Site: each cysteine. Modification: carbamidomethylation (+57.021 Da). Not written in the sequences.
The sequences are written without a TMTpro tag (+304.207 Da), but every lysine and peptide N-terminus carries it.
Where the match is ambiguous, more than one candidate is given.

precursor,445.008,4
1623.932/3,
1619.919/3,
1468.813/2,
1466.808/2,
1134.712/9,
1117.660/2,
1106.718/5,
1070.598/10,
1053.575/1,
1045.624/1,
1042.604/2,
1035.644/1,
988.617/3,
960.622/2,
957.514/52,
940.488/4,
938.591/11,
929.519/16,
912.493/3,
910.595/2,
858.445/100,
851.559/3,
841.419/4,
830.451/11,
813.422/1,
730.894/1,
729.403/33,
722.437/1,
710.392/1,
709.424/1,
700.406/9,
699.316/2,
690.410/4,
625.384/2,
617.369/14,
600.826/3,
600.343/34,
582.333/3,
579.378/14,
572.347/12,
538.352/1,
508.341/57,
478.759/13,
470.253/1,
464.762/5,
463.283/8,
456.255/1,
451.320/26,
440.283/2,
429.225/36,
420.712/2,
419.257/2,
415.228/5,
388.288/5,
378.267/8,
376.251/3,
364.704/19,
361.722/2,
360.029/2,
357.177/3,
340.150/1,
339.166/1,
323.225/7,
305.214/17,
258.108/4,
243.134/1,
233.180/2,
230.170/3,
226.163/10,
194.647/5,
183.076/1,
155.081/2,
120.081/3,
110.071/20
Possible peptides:
* ASHQEVLEAGK, 0.99
Molecular formula: C65[13C]14H131N17[15N]4O24; Theoretical neutral mass: 1776.0027 Da; Matched intensity: 43%; Backbone bonds with an ion: 9 of 10; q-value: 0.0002; Organism: Rattus norvegicus; Measured neutral mass: 1776.003 Da; Order taken from the database: L7-E8
Interpreted peaks:
ion	m/z
immonium H	110.071
y1(2+)	226.163
internal EAG	258.108
cleaved tag	305.214
internal QEV-H2O	339.166
internal QEV	357.177
b4(2+)	364.704
b1	376.251
b5-NH3(2+)	420.712
b5(2+)	429.225
y1	451.320
b2	463.283
b6(2+)	478.759
y2	508.341
a3	572.347
y3	579.378
b3-H2O	582.333
b3	600.343
y4-H2O	690.410
b4-H2O	710.392

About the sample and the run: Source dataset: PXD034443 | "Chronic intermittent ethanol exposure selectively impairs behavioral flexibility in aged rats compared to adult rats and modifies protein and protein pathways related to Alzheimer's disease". Sample source (organism): Rattus norvegicus. The sample: material: hippocampus; time: aged (70 weeks old at start); tmt mix: ethanol gavage and water gavage rats; fraction: 20. Digested with trypsin. Measurements were performed with Q Exactive HF as the instrument.